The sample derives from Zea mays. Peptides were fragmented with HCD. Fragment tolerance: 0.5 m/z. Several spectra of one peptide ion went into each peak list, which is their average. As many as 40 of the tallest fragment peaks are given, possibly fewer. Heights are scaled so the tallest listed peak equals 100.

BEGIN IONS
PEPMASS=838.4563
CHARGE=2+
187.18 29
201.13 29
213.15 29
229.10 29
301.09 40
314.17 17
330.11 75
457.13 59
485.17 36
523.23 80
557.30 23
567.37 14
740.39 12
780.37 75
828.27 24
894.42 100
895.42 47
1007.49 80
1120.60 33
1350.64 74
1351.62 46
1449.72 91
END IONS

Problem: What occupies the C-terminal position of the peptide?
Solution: That is lysine (K).

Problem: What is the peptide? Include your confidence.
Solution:
1) LIVDDLLNWAVNYK: 99%

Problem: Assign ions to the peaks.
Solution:
| m/z | ion |
|---|---|
| 894.42 | y7 |
| 1449.72 | y12 |
| 1007.49 | y8 |
| 523.23 | y4 |
| 780.37 | y6 |
| 1350.64 | y11 |
| 895.42 | y7 13C |
| 1351.62 | y11 13C |
| 1120.60 | y9 |

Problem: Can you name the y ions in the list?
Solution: y4, y6, y7, y8, y9, y11 and y12.

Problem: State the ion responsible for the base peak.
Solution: The ion at m/z 894.42 is y7, corresponding to the last 7 residues (NWAVNYK), charge 1+.

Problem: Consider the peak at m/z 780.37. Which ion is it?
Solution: m/z: 780.37 | Ion: y6 | Description: the last 6 residues (WAVNYK), charge 1+